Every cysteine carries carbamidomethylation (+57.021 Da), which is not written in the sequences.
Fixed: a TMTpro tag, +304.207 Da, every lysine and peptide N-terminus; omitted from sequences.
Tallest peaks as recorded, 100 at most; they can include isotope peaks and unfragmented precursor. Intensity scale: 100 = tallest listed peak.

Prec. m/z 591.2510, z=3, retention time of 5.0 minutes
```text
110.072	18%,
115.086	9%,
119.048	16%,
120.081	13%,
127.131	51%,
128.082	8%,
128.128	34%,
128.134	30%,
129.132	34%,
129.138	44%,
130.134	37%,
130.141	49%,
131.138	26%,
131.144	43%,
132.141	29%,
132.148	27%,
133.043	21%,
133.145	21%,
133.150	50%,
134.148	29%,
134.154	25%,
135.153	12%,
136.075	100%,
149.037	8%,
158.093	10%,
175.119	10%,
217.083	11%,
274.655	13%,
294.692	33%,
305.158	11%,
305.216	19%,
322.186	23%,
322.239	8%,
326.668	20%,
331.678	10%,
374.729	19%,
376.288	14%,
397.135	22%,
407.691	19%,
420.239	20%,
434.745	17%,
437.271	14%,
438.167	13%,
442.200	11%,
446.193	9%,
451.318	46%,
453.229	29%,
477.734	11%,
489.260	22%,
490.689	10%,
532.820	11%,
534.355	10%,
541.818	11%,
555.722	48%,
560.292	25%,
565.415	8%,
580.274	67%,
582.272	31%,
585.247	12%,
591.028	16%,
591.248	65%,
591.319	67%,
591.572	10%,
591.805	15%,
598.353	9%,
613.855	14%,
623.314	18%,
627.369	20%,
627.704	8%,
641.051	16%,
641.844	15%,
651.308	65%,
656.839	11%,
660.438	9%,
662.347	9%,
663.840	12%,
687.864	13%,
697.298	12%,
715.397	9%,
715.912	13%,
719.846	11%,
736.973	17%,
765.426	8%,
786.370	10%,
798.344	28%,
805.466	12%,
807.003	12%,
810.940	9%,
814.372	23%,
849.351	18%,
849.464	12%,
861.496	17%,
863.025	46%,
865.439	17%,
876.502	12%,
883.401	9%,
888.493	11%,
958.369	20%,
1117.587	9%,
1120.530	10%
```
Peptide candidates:
1. DCAYCTDEMFR, probability 0.99
PTMs: only the fixed ones | Molecular formula: C67[13C]7H111N17[15N]2O25S3 | Error: -1.4 ppm | Share of listed intensity explained: 53% | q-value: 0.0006 | Precursor neutral mass: 1770.731 Da | Stretches of unproven order: none
Annotation: 120.081 immonium F, 127.131 reporter ion, 128.128 reporter ion, 128.134 reporter ion, 129.132 reporter ion, 129.138 reporter ion, 130.134 reporter ion, 130.141 reporter ion, 131.138 reporter ion, 131.144 reporter ion, 132.141 reporter ion, 132.148 reporter ion, 133.043 immonium C(cam), 133.145 reporter ion, 133.150 reporter ion, 134.148 reporter ion, 134.154 reporter ion, 135.153 reporter ion, 136.075 immonium Y, 158.093 y1-NH3, 175.119 y1, 305.158 y2-NH3, 305.216 intact tag, 322.186 y2, 420.239 b1, 453.229 y3, 580.274 b2, 582.272 y4, 585.247 prec-H2O(3+), 591.248 prec(3+), 623.314 a3, 651.308 b3, 697.298 y5, 798.344 y6, 814.372 b4, 958.369 y7

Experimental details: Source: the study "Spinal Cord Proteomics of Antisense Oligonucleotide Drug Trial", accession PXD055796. Sample: Homo sapiens. Conditions of this sample: run type: fraction series; material: spinal cord tissue; extract: high-pH reversed-phase peptide fraction; fraction: 43. The enzyme used for digestion was trypsin. The fragmentation method was HCD, and the measurements were made on Orbitrap Astral.